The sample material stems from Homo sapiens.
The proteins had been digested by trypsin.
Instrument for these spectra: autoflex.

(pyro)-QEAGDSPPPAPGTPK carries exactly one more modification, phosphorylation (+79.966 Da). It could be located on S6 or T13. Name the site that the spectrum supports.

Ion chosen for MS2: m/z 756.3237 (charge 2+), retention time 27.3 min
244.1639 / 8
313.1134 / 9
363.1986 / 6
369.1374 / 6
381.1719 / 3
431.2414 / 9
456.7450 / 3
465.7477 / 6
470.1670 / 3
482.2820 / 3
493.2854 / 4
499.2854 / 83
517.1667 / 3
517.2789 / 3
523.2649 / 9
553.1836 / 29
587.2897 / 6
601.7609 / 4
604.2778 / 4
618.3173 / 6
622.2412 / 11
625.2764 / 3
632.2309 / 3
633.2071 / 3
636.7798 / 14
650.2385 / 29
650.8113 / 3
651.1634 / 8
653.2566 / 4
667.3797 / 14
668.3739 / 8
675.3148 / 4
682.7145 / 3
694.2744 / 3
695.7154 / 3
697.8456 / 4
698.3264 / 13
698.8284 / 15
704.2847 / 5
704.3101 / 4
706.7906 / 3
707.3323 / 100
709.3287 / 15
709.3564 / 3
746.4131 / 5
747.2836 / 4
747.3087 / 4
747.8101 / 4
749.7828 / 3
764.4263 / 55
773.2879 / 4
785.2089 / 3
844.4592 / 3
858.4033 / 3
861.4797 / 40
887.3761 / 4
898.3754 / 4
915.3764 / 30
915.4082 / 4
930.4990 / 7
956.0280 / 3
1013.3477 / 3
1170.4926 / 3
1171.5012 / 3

Agreement with y5 at 499.2854, y8 at 764.4263 and y9 at 861.4797 is found for S6 but not for T13. So it is S6: (pyro)-QEAGDS(ph)PPPAPGTPK.

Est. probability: 99%
Fragment matches: 707.3323 [prec-H3PO4 2+]; 499.2854 [y5]; 764.4263 [y8]; 861.4797 [y9]; 915.3764 [b10-H3PO4]; 553.1836 [b6-H3PO4]; 650.2385 [b7-H3PO4]; 667.3797 [y7]; 431.2414 [y9 2+]; 523.2649 [y11-H3PO4 2+]; 651.1634 [b6]; 244.1639 [y2]; 930.4990 [y10-H3PO4]; 465.7477 [y10-H3PO4 2+]; 369.1374 [b4]; 587.2897 [y13-H3PO4 2+]; 363.1986 [PPPA internal]; 746.4131 [y8-H2O]; 747.2836 [b8-H3PO4]; 747.8101 [prec-NH3 2+]; 747.3087 [prec-H2O 2+]; 1171.5012 [b13-H3PO4 13C]; 1013.3477 [b10]; 844.4592 [y9-NH3]; 1170.4926 [b13-H3PO4]